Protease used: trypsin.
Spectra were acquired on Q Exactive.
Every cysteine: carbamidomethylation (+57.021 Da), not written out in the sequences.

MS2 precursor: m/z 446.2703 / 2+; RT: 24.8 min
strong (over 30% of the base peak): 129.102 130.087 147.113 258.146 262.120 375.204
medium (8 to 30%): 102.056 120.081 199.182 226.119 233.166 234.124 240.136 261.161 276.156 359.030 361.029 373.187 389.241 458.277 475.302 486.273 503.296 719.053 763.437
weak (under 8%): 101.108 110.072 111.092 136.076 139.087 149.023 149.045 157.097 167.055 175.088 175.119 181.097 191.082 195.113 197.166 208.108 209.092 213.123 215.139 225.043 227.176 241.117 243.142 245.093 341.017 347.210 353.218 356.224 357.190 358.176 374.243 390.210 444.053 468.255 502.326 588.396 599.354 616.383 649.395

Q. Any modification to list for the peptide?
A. No, there is none to report.

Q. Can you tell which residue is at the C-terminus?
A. K = lysine.

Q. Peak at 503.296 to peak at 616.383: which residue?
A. The two peaks differ by 113.087; this matches leucine or isoleucine (L/I), residue mass 113.084.

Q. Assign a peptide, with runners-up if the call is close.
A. KNFIIEK
Chance of being right: 0.99

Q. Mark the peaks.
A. 101.108 is a1 | 102.056 is E immonium | 120.081 is F immonium | 129.102 is y1-H2O | 130.087 is y1-NH3 | 147.113 is y1 | 199.182 is II-CO internal | 226.119 is b2-NH3 | 227.176 is II internal | 233.166 is FI-CO internal | 234.124 is NF-CO internal | 243.142 is b2 | 258.146 is y2-H2O | 261.161 is FI internal | 262.120 is NF internal | 276.156 is y2 | 373.187 is b3-NH3 | 374.243 is FII internal | 375.204 is NFI internal | 389.241 is y3 | 390.210 is b3 | 475.302 is a4 | 486.273 is b4-NH3 | 502.326 is y4 | 503.296 is b4 | 599.354 is b5-NH3 | 616.383 is b5 | 649.395 is y5 | 763.437 is y6

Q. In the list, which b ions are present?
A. b2, b3, b4 and b5.

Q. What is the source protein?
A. Uncharacterized protein (FUT82_09265, A0AAE6ITX1, Treponema phagedenis), residues 824 to 830 (other genes whose proteins hold it: 1).

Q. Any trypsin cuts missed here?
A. The enzyme failed to cut after K1, giving a count of 1.